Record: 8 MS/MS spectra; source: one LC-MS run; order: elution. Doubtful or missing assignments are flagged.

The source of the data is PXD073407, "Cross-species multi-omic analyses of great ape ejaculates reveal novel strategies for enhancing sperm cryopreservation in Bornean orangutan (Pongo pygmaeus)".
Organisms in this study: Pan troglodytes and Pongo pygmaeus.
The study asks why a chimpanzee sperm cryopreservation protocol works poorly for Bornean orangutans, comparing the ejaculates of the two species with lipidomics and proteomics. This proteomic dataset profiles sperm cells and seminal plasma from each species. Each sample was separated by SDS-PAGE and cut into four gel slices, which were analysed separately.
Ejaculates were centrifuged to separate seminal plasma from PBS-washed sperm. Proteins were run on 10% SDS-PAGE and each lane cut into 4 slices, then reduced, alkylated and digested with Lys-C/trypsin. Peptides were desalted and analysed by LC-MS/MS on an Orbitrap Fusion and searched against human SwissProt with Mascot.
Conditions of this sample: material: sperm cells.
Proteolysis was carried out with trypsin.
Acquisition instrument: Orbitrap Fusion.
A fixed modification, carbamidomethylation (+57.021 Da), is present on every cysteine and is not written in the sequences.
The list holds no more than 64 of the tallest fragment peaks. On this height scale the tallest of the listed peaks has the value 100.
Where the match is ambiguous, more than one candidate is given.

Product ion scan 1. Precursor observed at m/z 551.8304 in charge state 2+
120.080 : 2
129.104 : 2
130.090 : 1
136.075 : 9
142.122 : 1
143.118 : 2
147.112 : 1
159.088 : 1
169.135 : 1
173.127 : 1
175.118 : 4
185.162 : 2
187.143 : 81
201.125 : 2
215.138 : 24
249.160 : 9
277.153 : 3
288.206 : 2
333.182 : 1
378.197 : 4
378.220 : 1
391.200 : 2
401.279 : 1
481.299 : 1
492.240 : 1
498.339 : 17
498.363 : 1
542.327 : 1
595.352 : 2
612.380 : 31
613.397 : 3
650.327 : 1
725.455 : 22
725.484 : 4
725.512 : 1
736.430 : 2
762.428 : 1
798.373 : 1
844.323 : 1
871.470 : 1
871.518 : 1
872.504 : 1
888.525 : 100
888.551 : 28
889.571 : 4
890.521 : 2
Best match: TIYLNPLLR - very strong, 99%
Peak assignments:
Y immonium: 136.08
y1: 175.12
a2: 187.14
b2: 215.14
int(IY-CO): 249.16
int(IY): 277.15
y2: 288.21
b3: 378.20
y3: 401.28
y4: 498.34
y5-NH3: 595.35
y5: 612.38
y6: 725.46
y7: 888.53

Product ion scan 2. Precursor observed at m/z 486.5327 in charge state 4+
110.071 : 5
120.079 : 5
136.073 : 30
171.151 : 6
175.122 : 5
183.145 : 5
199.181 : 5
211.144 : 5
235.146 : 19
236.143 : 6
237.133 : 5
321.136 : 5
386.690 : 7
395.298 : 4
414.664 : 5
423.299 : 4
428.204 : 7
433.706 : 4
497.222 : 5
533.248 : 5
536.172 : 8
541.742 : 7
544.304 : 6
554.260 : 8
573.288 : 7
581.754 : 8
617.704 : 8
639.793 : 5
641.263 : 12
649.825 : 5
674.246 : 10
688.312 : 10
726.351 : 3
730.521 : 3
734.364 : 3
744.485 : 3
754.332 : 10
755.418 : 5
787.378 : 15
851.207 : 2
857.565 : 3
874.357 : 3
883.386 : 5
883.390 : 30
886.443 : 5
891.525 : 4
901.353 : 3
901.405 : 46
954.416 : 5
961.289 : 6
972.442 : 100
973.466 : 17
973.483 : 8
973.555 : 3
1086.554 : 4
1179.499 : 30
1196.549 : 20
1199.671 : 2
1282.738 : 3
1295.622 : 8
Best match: VVVHPLVLLSVVDHFNR - strong, 90%
Peak assignments:
H immonium: 110.07
F immonium: 120.08
a2: 171.15
y1: 175.12
y4: 573.29
y5: 688.31
b7: 744.49
y6: 787.38
b8: 857.57
y7: 886.44
y8: 973.48
y9: 1086.55
y10: 1199.67

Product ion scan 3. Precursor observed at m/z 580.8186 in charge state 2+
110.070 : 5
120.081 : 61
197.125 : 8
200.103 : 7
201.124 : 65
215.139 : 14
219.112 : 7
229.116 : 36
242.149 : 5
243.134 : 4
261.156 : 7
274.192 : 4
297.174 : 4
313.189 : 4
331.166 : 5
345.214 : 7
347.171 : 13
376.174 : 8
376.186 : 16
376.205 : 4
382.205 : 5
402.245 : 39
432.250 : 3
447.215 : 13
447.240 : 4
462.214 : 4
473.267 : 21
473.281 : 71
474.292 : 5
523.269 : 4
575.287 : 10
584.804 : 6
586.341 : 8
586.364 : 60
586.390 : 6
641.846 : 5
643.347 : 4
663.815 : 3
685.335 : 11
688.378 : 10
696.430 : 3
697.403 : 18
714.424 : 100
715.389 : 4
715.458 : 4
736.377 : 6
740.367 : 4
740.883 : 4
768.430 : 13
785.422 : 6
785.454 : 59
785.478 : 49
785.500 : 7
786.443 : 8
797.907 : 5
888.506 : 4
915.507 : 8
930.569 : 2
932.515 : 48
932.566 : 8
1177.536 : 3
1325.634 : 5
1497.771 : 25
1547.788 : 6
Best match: DLFAQIAGAVR - very strong, 99%
Peak assignments:
F immonium: 120.08
int(AQ): 200.10
a2: 201.12
int(FA): 219.11
b2: 229.12
int(QI): 242.15
y2: 274.19
int(FAQ): 347.17
b3: 376.19
y4: 402.25
b4: 447.22
y5: 473.28
b5: 575.29
y6: 586.36
b6: 688.38
y7-NH3: 697.40
y7: 714.42
y8-NH3: 768.43
y8: 785.45
y9-NH3: 915.51
y9: 932.52

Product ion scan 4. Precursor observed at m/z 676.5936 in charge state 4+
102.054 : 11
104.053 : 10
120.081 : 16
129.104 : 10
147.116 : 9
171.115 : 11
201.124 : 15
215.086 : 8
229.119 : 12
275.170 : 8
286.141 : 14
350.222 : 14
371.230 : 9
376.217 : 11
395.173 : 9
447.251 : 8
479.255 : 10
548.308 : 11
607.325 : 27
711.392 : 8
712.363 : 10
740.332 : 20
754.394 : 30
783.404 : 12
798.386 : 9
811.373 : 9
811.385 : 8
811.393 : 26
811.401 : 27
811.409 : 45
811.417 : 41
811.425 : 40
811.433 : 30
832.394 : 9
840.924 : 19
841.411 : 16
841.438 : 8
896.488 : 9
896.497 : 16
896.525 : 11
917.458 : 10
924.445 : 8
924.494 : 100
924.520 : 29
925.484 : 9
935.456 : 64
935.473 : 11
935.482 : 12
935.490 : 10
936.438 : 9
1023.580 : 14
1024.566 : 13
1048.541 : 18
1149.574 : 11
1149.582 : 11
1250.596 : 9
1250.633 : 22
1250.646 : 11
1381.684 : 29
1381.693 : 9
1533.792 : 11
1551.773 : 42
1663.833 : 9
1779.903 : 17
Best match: VIHEQFGIVEGLMTTIHSYTATQK - very strong, 99%
Peak assignments:
E immonium: 102.05
M immonium: 104.05
F immonium: 120.08
int(GI): 171.12
int(VE-CO): 201.12
int(VE): 229.12
y2: 275.17
int(VEG): 286.14
b3: 350.22
y3: 376.22
y4: 447.25
b4: 479.26
y5: 548.31
b5: 607.33
b6: 754.39
y7: 798.39
b7: 811.41
y15-NH3++: 832.39
y15++: 840.92
a8: 896.50
y8-H2O: 917.46
b8: 924.49
y8: 935.46
b9: 1023.58
y9: 1048.54
y10: 1149.58
y11: 1250.63
y12: 1381.68
y14-H2O: 1533.79
y14: 1551.77
y16: 1779.90

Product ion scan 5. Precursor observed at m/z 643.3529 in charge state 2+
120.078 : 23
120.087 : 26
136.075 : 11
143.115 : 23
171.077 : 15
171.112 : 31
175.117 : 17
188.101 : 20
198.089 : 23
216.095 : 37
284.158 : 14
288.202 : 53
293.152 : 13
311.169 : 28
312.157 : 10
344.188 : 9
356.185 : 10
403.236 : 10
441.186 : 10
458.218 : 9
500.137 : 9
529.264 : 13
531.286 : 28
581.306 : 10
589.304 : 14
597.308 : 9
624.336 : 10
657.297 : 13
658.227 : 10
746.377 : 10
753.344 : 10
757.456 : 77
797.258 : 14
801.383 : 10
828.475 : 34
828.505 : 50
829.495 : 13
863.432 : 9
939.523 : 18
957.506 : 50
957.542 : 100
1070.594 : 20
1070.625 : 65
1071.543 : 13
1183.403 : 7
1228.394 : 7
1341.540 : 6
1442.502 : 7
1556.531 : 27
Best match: NTLEALLQDLR - very strong, 99%
Peak assignments:
y1: 175.12
a2: 188.10
b2-H2O: 198.09
b2: 216.10
y2: 288.20
b3-H2O: 311.17
b3-NH3: 312.16
y3: 403.24
b4: 458.22
b5: 529.26
y4: 531.29
b6-H2O: 624.34
y6: 757.46
y7: 828.51
y8-H2O: 939.52
y8: 957.54
y9: 1070.63

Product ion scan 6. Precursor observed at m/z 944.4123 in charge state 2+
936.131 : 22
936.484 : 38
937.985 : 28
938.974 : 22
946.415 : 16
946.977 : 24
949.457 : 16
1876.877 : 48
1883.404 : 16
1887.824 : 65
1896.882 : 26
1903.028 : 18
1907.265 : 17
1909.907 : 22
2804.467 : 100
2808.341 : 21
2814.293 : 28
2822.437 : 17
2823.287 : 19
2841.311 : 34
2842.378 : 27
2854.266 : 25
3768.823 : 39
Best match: no confident match

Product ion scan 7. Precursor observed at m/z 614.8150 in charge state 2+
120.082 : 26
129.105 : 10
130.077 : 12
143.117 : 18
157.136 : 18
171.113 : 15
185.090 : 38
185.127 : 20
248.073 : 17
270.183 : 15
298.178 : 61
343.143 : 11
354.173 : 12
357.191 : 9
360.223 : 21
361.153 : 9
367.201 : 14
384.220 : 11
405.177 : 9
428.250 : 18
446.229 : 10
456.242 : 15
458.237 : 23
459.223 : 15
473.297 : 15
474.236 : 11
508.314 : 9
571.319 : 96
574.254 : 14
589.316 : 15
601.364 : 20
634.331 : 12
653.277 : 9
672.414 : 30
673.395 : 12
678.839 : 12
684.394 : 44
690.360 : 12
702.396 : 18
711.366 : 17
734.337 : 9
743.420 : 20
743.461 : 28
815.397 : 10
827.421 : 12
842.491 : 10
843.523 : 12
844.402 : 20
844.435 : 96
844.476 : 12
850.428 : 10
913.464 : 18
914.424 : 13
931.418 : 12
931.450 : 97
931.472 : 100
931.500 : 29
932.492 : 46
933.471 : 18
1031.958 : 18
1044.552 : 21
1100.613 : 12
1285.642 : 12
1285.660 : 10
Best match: unknown

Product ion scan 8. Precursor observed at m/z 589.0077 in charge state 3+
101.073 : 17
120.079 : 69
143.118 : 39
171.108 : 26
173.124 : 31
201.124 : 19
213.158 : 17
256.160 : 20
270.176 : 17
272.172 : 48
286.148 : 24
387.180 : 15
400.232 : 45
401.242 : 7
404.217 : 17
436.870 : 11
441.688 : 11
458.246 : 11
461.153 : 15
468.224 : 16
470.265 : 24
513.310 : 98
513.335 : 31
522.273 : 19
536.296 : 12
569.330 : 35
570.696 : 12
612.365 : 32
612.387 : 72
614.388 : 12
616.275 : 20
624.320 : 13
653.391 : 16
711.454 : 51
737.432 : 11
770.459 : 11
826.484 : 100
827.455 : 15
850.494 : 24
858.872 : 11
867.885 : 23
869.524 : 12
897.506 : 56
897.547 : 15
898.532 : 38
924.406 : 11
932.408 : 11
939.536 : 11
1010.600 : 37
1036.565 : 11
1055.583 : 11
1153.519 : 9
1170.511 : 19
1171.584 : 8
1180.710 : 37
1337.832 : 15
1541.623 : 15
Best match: GLDTVVGLLADVVLQPR - very strong, 99%
Peak assignments:
a2: 143.12
int(TV): 201.12
y2: 272.17
b4: 387.18
y3: 400.23
y4: 513.31
y5: 612.39
y6: 711.45
b8-H2O: 737.43
y7: 826.48
b9-H2O: 850.49
y8: 897.51
b10: 939.54
y9: 1010.60
b11-H2O: 1036.57
y11: 1180.71